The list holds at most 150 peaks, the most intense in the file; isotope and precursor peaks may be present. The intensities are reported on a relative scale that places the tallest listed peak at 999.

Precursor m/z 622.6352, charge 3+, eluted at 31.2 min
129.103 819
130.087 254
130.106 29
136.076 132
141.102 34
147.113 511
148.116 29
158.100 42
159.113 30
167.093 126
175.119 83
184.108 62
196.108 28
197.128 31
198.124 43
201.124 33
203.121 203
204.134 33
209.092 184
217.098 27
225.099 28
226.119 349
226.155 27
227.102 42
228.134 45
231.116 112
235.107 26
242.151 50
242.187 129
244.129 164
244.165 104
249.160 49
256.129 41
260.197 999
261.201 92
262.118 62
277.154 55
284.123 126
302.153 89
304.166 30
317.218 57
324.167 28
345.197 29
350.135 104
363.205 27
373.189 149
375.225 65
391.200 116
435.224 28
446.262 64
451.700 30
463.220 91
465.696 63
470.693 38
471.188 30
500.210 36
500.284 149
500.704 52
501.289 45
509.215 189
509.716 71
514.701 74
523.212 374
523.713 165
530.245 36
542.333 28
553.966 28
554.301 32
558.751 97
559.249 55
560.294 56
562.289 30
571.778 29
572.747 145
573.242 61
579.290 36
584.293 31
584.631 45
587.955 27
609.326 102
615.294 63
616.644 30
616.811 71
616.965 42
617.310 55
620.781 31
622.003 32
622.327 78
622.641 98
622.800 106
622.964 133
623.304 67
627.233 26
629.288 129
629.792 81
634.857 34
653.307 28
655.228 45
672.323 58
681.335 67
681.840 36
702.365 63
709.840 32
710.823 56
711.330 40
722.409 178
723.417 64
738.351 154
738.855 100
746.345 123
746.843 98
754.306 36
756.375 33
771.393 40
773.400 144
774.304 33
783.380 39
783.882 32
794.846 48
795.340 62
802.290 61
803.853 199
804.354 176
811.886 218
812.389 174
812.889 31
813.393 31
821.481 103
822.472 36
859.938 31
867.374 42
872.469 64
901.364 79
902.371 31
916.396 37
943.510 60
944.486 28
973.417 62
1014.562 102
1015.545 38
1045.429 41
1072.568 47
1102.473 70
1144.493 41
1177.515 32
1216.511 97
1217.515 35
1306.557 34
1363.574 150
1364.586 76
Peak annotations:
ion	m/z
y1-H2O	129.103
y1-NH3	130.087
y1-H2O iso1	130.106
Imm-Y	136.076
y1	147.113
y1 iso1	148.116
b2-H2O	226.119
b2-NH3	227.102
int(YA)	235.107
y2-H2O	242.187
b2	244.129
int(LY-CO)	249.160
y2	260.197
y2 iso1	261.201
int(FN)	262.118
int(LY)	277.154
int(YAD)	350.135
a3	363.205
b3-H2O	373.189
y3	375.225
b3	391.200
y4	446.262
int(LYAD)	463.220
b8-NH3++	514.701
b8++	523.212
b8++ iso1	523.713
b9++	572.747
y14+++	584.293
y14+++ iso1	584.631
y5	609.326
y10++	616.811
p-NH3+++	616.965
y10++ iso1	617.310
b10-NH3++	620.781
b10++	629.288
b10++ iso1	629.792
y11-H2O++	672.323
y11++	681.335
y11++ iso1	681.840
b11++	710.823
b11++ iso1	711.330
y6	722.409
y6 iso1	723.417
y12++	738.351
y12++ iso1	738.855
b12++	746.345
b12++ iso1	746.843
b13-H2O++	794.846
b13-NH3++	795.340
b13++	803.853
b13++ iso1	804.354
y13++	811.886
y13++ iso1	812.389
y13++ iso2	812.889
y13++ iso3	813.393
y7	821.481
b8	1045.429
y9	1072.568
b9	1144.493
Peptide call: DKFNEC[+57.0215]GH[+57.0215]VLYADIK (medium, 75%); else something else (very low, 25%)

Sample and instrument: The sample material stems from Homo sapiens. Sample details: strain: HepG2; material: cells; genotype: overexpression of Flag/SBP-tagged PHF2; extract: streptavidin affinity pull-down; treatment: bait: Flag/SBP-PHF2. The sample was digested using trypsin. MS instrument: Q Exactive | fragmentation: HCD.